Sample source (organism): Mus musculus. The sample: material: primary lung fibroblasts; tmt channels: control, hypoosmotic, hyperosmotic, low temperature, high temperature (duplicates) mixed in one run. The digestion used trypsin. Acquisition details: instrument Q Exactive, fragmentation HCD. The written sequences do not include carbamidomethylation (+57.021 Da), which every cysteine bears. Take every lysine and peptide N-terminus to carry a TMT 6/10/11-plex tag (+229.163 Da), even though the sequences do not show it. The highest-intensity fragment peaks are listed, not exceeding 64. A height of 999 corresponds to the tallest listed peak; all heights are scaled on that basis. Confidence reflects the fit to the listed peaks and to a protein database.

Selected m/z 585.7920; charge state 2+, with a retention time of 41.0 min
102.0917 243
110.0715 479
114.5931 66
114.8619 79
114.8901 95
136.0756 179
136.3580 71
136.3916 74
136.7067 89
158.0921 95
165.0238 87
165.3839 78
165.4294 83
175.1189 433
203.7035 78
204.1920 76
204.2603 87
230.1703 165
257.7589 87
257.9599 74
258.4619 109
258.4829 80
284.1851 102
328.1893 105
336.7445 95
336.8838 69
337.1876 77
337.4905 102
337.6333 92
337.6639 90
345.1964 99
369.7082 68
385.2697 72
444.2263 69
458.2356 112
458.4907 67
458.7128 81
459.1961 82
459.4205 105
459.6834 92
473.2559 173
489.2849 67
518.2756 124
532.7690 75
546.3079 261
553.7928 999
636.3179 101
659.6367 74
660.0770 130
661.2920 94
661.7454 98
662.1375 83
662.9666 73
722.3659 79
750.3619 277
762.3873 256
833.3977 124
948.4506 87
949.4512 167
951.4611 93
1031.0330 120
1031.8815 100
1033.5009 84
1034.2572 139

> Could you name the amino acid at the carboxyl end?
Arginine, symbol R.

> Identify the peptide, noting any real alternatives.
DGAYNM[+15.9949]VR, near certain

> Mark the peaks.
136.0756 imm(Y)
158.0921 y1-NH3
175.1189 y1
230.1703 intact tag
345.1964 b1
473.2559 b3
553.7928 p-CH4SO++
636.3179 b4
722.3659 a5
750.3619 b5
762.3873 y7-CH4SO
833.3977 b6-CH4SO

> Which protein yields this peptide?
Rho family-interacting cell polarization regulator 1 (Ripor1, Q68FE6), residues 154 to 161.